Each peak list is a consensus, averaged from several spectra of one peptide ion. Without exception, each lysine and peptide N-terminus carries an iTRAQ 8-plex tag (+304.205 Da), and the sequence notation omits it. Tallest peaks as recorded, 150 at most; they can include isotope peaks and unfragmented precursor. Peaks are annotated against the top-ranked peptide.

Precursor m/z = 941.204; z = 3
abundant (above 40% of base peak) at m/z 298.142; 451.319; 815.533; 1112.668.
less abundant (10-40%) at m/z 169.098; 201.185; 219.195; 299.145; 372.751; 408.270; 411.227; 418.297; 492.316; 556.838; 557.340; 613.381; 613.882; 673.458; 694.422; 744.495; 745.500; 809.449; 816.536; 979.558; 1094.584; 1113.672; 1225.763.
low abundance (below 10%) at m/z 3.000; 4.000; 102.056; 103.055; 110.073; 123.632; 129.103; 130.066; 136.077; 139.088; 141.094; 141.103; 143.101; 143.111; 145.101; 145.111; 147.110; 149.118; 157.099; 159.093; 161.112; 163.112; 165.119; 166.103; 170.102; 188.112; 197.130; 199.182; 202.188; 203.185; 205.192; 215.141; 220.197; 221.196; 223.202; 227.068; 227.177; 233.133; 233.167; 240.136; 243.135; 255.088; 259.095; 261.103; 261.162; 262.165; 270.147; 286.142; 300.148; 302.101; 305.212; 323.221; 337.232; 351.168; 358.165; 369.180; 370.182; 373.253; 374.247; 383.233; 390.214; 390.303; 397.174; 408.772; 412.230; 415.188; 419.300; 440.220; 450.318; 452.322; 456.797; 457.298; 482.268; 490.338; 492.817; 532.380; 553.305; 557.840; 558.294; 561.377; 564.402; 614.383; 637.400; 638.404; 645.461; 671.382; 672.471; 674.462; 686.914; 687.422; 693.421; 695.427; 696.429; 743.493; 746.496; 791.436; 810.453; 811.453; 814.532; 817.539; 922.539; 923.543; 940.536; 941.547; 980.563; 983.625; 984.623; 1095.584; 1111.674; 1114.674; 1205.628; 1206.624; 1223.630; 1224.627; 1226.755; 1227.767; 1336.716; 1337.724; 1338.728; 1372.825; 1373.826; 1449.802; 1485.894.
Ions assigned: 451.319 -> y1, 637.400 -> y2, 694.422 -> y3, 809.449 -> y4, 922.539 -> y5, 979.558 -> y6, 1094.584 -> y7, 1223.630 -> y8, 1336.716 -> y9, 1449.802 -> y10, 418.297 -> b1, 673.458 -> b4, 744.495 -> b5, 815.533 -> b6, 983.625 -> b8, 1112.668 -> b9, 1225.763 -> b10, 1372.825 -> b11, 1485.894 -> b12, 791.436 -> y4-H2O, 1205.628 -> y8-H2O, 390.303 -> a1, 532.380 -> a3, 645.461 -> a4, 141.103 -> internal AP-CO, 169.098 -> internal AP, 199.182 -> internal LL-CO, 215.141 -> internal EI-CO, 227.177 -> internal LL, 233.167 -> internal IF-CO, 240.136 -> internal AAP, 243.135 -> internal EI, 261.162 -> internal IF, 286.142 -> internal DGI, 298.142 -> internal PAE, 302.101 -> internal EDG, 358.165 -> internal LED, 369.180 -> internal APAE, 374.247 -> internal IFL, 411.227 -> internal PAEI, 415.188 -> internal LEDG, 558.294 -> internal PAEIF, 671.382 -> internal PAEIFL, 102.056 -> immonium E, 159.093 -> immonium W, 305.212 -> tag ion, 170.102 -> internal AP 13C, 262.165 -> internal IF 13C, 299.145 -> internal PAE 13C, 300.148 -> internal PAE 13C2, 370.182 -> internal APAE 13C, 412.230 -> internal PAEI 13C, 419.300 -> b1 13C, 452.322 -> y1 13C, 638.404 -> y2 13C, 674.462 -> b4 13C, 695.427 -> y3 13C, 696.429 -> y3 13C2, 745.500 -> b5 13C, 746.496 -> b5 13C2, 810.453 -> y4 13C, 811.453 -> y4 13C2, 816.536 -> b6 13C, 817.539 -> b6 13C2, 923.543 -> y5 13C, 980.563 -> y6 13C, 984.623 -> b8 13C, 1095.584 -> y7 13C, 1113.672 -> b9 13C, 1114.674 -> b9 13C2, 1206.624 -> y8-H2O 13C, 1224.627 -> y8 13C, 1226.755 -> b10 13C, 1227.767 -> b10 13C2, 1337.724 -> y9 13C, 1338.728 -> y9 13C2, 1373.826 -> b11 13C
Likeliest peptide: LAAIAAPAEIFLLEDGIDGWK, probability 99%
Modified residues: only the fixed ones
Intensity explained: 69%
Cleavages seen: 17 of 20
Order not shown by the fragments: A2-I4, P7-A8

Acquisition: Species of origin: Escherichia coli. Fragmentation was carried out by HCD.